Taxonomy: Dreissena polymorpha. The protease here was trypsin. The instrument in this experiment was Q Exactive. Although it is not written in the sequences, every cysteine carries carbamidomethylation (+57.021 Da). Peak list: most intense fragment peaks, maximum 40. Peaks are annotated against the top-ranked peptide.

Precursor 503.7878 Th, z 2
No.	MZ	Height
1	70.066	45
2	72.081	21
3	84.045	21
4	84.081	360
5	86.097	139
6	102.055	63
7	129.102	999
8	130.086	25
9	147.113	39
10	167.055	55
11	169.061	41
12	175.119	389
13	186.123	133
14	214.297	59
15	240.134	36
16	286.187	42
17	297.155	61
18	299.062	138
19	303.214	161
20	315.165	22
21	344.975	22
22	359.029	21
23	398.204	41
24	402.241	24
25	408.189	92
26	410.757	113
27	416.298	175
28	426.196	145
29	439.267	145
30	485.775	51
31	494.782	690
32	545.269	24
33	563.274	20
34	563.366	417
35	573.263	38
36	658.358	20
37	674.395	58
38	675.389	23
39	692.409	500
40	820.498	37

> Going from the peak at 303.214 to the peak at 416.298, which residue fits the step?
Difference 113.084, in line with leucine or isoleucine (L/I) (residue mass 113.084).

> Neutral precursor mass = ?
Taking the proton mass 1.00728 off the m/z and then multiplying by 2 gives 1005.561 Da.

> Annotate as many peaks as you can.
ion	m/z
prec-H2O++	494.782
y5	692.409
y4	563.366
y1	175.119
immonium K-NH3	84.081
y3	416.298
y2	303.214
y7++	439.267
b4-H2O	426.196
immonium L/I	86.097
int. GK	186.123
y6++	410.757
a1	102.055
b3-H2O	297.155
y5-H2O	674.395
y2-NH3	286.187
b2-H2O	169.061
b5-H2O	573.263
y6	820.498
y6-NH3++	402.241
b3	315.165
immonium E-H2O	84.045

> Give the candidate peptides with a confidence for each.
EGKEFLKR
Chance of being right: 99%
Alternatives: none

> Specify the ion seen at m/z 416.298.
Identity of m/z 416.298: y3 - the last 3 residues (LKR), charge 1+.

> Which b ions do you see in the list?
b3.

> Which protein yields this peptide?
Uncharacterized protein (DPMN_130614, A0A9D4HBB2), residues 170 to 177.